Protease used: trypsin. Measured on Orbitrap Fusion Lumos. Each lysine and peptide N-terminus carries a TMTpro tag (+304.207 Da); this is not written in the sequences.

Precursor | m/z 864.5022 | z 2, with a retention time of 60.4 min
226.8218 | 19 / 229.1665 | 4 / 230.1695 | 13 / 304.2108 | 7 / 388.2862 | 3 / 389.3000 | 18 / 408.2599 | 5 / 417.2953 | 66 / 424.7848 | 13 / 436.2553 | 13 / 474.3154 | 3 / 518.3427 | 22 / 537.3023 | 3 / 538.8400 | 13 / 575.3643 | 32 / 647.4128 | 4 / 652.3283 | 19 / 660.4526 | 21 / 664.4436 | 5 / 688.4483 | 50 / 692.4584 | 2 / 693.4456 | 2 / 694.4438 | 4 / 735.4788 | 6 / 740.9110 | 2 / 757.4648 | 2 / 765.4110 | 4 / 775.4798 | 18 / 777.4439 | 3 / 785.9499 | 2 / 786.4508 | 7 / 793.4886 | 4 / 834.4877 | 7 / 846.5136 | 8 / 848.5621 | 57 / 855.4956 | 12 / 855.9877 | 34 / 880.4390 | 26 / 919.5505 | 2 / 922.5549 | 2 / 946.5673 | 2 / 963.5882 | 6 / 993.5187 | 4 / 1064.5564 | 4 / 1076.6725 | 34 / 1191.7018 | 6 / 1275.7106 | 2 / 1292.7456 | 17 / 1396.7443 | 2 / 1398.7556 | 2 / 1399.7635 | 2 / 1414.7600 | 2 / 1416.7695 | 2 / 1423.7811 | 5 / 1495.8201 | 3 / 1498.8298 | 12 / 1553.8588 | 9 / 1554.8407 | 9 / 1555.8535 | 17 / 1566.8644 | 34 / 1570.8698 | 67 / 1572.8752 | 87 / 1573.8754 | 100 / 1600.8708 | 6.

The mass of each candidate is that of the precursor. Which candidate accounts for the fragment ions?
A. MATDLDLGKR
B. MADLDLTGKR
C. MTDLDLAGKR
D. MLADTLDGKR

MTDLDLAGKR (C). Compare the matched b and y ions: 6 for A, 6 for B, 17 for C and 6 for D.

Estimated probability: 99%
Peak assignments:
* 664.4436 = y3
* 735.4788 = y4
* 848.5621 = y5
* 424.7848 = y5(2+)
* 963.5882 = y6
* 1076.6725 = y7
* 538.8400 = y7(2+)
* 1191.7018 = y8
* 1292.7456 = y9
* 436.2553 = b1
* 537.3023 = b2
* 652.3283 = b3
* 765.4110 = b4
* 880.4390 = b5
* 993.5187 = b6
* 1064.5564 = b7
* 777.4439 = b9(2+)
* 647.4128 = y3-NH3
* 946.5673 = y6-NH3
* 1275.7106 = y9-NH3
* 408.2599 = a1
* 855.4956 = precursor-H2O(2+)
* 855.9877 = precursor-NH3(2+)